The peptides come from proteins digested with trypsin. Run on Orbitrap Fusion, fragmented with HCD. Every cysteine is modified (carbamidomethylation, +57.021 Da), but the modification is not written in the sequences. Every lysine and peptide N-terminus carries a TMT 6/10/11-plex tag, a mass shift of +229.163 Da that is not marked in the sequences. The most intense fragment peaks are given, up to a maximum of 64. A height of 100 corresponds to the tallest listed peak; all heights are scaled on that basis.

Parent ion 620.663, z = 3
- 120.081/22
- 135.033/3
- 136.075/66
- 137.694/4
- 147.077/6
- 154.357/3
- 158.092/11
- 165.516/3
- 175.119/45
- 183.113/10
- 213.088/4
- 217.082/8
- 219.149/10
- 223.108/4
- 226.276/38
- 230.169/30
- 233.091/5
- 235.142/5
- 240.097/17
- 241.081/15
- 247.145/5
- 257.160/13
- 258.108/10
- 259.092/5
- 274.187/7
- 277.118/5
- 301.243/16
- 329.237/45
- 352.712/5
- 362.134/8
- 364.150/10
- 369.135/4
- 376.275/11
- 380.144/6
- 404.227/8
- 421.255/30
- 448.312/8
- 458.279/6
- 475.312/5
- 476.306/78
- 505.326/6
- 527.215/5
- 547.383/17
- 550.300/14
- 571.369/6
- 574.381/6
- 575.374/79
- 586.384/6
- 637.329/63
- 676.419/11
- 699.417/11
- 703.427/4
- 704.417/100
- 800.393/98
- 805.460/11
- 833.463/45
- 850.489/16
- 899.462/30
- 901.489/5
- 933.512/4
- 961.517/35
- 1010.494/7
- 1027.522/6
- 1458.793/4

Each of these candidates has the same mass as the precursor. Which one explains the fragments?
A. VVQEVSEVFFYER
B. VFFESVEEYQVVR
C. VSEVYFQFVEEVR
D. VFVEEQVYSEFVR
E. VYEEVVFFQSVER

VFVEEQVYSEFVR, listed as D.

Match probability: 0.99
Peak annotations: 175.12 [y1], 274.19 [y2], 421.26 [y3], 550.30 [y4], 637.33 [y5], 800.39 [y6], 899.46 [y7], 1027.52 [y8], 329.24 [b1], 476.31 [b2], 575.37 [b3], 704.42 [b4], 833.46 [b5], 961.52 [b6], 158.09 [y1-NH3], 257.16 [y2-NH3], 404.23 [y3-NH3], 1010.49 [y8-NH3], 301.24 [a1], 448.31 [a2], 547.38 [a3], 676.42 [a4], 805.46 [a5], 217.08 [internal-SE], 219.15 [internal-FV-CO], 240.10 [internal-EQ-H2O], 241.08 [internal-EE-H2O], 247.15 [internal-FV], 258.11 [internal-EQ], 259.09 [internal-EE], 277.12 [internal-EF], 362.13 [internal-YSE-H2O], 364.15 [internal-SEF], 380.14 [internal-YSE], 527.22 [internal-YSEF], 120.08 [F immonium], 136.08 [Y immonium], 230.17 [tag ion]